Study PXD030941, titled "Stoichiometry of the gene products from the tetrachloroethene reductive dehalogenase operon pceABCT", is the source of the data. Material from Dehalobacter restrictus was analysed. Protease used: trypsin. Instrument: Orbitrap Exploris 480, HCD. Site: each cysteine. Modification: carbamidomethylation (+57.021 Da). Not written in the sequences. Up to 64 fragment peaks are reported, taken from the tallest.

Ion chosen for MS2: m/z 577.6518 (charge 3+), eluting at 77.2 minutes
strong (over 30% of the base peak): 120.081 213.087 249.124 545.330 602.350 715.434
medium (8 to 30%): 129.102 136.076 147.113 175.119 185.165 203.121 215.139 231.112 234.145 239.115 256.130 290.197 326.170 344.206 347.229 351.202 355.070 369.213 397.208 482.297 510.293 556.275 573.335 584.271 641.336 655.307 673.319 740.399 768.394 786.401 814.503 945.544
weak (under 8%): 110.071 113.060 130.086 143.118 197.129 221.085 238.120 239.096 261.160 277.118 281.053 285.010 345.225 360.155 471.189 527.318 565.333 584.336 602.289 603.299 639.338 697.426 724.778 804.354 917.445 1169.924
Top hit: EFPDIALMVIGPTLSK
Chance of being right: 99%
Modifications: none | Chemical formula: C80H131N17O23S | Calculated monoisotopic mass: 1729.9324 Da | Share of listed intensity explained: 72% | Cleavages seen: 11 of 15 | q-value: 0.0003 | Protein match: Alanine racemase (alr, A0A857DLP5) | Position in protein: 73-88 | Taxon: Dehalobacter restrictus | Measured neutral mass: 1729.934 Da | Stretches of unproven order: E1-F2, P3-I5, P12-T13
Assignments: imm. F at 120.081, y1-H2O at 129.102, y1-NH3 at 130.086, y1 at 147.113, internal TL-H2O at 197.129, internal PD at 213.087, internal TL at 215.139, y2 at 234.145, internal GPT-H2O at 238.120, a2 at 249.124, internal GPT at 256.130, b2 at 277.118, internal PDI at 326.170, y3 at 347.229, internal FPD at 360.155, internal IGPT at 369.213, internal PDIA at 397.208, b4-H2O at 471.189, internal PDIAL at 510.293, y5-H2O at 527.318, y5 at 545.330, y11++ at 565.333, b5-H2O at 584.271, y6-H2O at 584.336, y6 at 602.350, internal PDIALM at 641.336, b6-H2O at 655.307, b6 at 673.319, y7-H2O at 697.426, y7 at 715.434, b7-H2O at 768.394, b7 at 786.401, y8 at 814.503, b8 at 917.445, y9 at 945.544